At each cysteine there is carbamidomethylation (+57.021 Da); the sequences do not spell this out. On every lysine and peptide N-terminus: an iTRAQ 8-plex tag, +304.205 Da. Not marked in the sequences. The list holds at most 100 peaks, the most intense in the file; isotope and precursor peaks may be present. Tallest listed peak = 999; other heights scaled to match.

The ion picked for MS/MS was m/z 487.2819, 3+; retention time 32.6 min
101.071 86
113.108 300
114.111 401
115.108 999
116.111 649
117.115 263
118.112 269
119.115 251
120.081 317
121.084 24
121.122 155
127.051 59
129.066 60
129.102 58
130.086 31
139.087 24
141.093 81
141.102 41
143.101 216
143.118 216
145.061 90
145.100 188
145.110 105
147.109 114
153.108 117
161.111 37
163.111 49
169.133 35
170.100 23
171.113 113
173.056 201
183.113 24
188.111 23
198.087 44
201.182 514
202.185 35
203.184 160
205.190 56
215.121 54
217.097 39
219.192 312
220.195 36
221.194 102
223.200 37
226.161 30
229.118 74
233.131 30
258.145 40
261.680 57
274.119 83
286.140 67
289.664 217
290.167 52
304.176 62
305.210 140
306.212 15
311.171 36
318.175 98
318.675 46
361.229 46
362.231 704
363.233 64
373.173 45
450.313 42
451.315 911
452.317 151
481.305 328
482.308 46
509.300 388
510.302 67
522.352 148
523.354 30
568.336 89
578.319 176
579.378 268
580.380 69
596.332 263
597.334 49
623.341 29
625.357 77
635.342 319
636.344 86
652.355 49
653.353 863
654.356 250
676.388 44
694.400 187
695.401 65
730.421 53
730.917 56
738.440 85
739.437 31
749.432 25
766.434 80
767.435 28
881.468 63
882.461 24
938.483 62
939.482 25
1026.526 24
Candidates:
* GFSGLDGAK	0.99
Error: -3.6 ppm; Cleavages seen: 8 of 8; Taxon: Homo sapiens; Observed mass: 1458.824 Da; Order not shown by the fragments: none
Peak assignments: int GA-CO 101.07, reporter ion 113.11, reporter ion 114.11, reporter ion 115.11, reporter ion 116.11, reporter ion 117.12, reporter ion 118.11, reporter ion 119.12, reporter ion 121.12, int SG-H2O 127.05, int GA 129.07, int GL-CO 143.12, int SG 145.06, int GL 171.11, int DG 173.06, y1²⁺ 226.16, int LD 229.12, int SGL 258.15, y2²⁺ 261.68, int GLD 286.14, tag ion 305.21, tag ion M+1 306.21, b1 362.23, b1 M+1 363.23, int SGLD 373.17, y1 451.32, y1 M+1 452.32, a2 481.31, a2 M+1 482.31, b2 509.30, b2 M+1 510.30, y2 522.35, y2 M+1 523.35, a3 568.34, b3-H2O 578.32, y3 579.38, y3 M+1 580.38, b3 596.33, b3 M+1 597.33, a4 625.36, b4-H2O 635.34, b4-H2O M+1 636.34, b4 653.35, b4 M+1 654.36, y4-H2O 676.39, y4 694.40, y4 M+1 695.40, precursor²⁺ 730.42, precursor²⁺ M+1 730.92, a5 738.44, a5 M+1 739.44, b5 766.43, b5 M+1 767.44, b6 881.47, b7 938.48, b7 M+1 939.48

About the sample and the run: The sample analysed here came from Homo sapiens. Sample conditions: material: uterosacral ligament connective tissue. Protease for the digest: trypsin. MS instrument: Q Exactive.